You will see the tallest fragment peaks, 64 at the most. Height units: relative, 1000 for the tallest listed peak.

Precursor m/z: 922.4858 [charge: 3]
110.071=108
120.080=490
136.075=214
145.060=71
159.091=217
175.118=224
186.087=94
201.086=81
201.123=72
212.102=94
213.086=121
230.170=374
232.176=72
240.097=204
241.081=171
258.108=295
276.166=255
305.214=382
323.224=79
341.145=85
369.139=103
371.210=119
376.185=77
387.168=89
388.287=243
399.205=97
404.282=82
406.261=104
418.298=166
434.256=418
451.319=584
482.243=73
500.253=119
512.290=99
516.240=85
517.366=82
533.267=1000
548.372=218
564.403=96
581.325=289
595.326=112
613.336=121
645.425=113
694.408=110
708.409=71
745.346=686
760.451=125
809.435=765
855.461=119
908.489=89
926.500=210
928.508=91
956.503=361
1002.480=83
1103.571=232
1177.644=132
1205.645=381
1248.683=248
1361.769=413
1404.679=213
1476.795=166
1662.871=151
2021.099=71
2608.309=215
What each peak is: 175.118 [y1 +R], 276.166 [y2 +T], 533.267 [y4 +QE], 745.346 [y6 +PD], 1177.644 [y7 +K[TMTpro]], 1248.683 [y8 +A], 1361.769 [y9 +I], 1476.795 [y10 +D], 1662.871 [y11 +W], 434.256 [b1 +[TMTpro]-E], 581.325 [b2 +F], 694.408 [b3 +L], 809.435 [b4 +D], 956.503 [b5 +F], 1103.571 [b6 +F], 1404.679 [b8 +WD], 2021.099 [b11 +IAK[TMTpro]], 516.240 [y4-17], 406.261 [a1], 928.508 [a5], 213.086 [int PD], 240.097 [int QE-18], 258.108 [int QE], 341.145 [int PDQ], 376.185 [int FLD], 120.080 [imm F], 159.091 [imm W], 305.214 [cleaved tag]
First choice: [TMTpro]-EFLDFFWDIAK[TMTpro]PDQETR
Reliability: 0.99
Molecular formula: C117[13C]14H191N25[15N]4O36 | Mass error: -0.1 ppm | Explained intensity: 60% | Bonds covered: 14 of 16 | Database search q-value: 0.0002 | Source protein: Myb-binding protein 1A (Mybbp1a, Q7TPV4) | Residues: 32-48 | Protein's organism: Mus musculus | Precursor neutral mass: 2764.436 Da

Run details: The sample was obtained from Mus musculus. Experimental condition: material: chondrocytes; extract: total protein (unenriched); fraction: 01. Protein digestion was performed with trypsin. Spectra were acquired on Orbitrap Fusion Lumos.